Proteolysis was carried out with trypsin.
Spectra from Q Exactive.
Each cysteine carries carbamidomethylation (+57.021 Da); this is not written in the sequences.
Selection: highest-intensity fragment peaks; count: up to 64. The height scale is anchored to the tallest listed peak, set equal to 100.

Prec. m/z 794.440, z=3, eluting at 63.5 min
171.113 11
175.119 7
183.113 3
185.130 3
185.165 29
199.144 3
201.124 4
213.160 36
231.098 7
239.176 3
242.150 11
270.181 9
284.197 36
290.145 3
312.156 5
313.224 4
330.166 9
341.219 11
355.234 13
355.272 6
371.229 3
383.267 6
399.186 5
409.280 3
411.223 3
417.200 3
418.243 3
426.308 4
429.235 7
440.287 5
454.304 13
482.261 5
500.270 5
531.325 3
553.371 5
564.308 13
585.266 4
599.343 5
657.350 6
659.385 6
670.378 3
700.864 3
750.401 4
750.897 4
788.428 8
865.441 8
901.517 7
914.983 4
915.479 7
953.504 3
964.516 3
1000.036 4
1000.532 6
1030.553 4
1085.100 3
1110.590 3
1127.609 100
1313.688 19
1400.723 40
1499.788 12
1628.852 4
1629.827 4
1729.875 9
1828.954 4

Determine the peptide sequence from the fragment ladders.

The precursor at m/z 794.440, charge 3+, has a neutral mass of 2380.298 Da.

y ladder as read from the C-terminus, with water plus a proton (19.018) as the base:
y1 175.119: +156.101 = R
y2 290.145: +115.026 = D
y3 418.243: +128.098 = K
y4 531.325: +113.082 = L/I
y5 659.385: +128.060 = Q
y6 788.428: +129.043 = E
y7 901.517: +113.089 = L/I
y8 1030.553: +129.036 = E
y9 1127.609: +97.056 = P
y10 1313.688: +186.079 = W
y11 1400.723: +87.035 = S
y12 1499.788: +99.065 = V
y14 1729.875: +230.087 = possibly E + T (order not shown)
y15 1828.954: +99.079 = V
From the final y ion to the whole peptide (MH+): 552.35 = an unresolved gap

From the N-terminus, the b series, with one proton (1.007) as its origin:
b2 213.160: +212.153 = possibly L/I + V (order not shown)
b3 284.197: +71.037 = A
b4 383.267: +99.070 = V
b5 454.304: +71.037 = A
b6 553.371: +99.067 = V

Result: [212.153 Da]AVAVV[230.087 Da]VSWPELEQLKDR, incomplete where a mass is shown. L = Leu or Ile.

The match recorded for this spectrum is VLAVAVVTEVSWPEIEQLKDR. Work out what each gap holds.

212.153: VL, 212.152 by calculation
230.087: TE, 230.090 by calculation
The peptide's calculated mass is 2380.300 Da.

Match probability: 0.99
Matched peaks:
- 1127.609: y9
- 1400.723: y11
- 284.197: b3
- 213.160: b2
- 185.165: a2
- 1313.688: y10
- 355.234: internal LAVA
- 454.304: b5
- 564.308: y9++
- 1499.788: y12
- 341.219: internal AVAV
- 242.150: internal QL
- 171.113: internal AV
- 1729.875: y14
- 270.181: internal VAV
- 330.166: internal VTE
- 865.441: y14++
- 788.428: y6
- 231.098: internal TE
- 429.235: internal VVTE
- 901.517: y7
- 175.119: y1
- 915.479: y15++ isotope
- 355.272: a4
- 1000.532: y17++ isotope
- 383.267: b4
- 657.350: y10++
- 659.385: y5
- 312.156: internal VTE-H2O
- 553.371: b6
- 1030.553: y8
- 1628.852: y13
- 914.983: y15++
- 750.897: y12++ isotope
- 1000.036: y17++
- 1828.954: y15
- 750.401: y12++
- 201.124: internal VT
- 426.308: a5
- 964.516: y16++
- 1085.100: y19++
- 1110.590: y9-NH3
- 185.130: internal LA
- 700.864: y11++
- 417.200: internal TEVS
- 290.145: y2
- 418.243: y3
- 531.325: y4
- 183.113: internal VT-H2O
- 199.144: internal VV
- 371.229: internal AVVT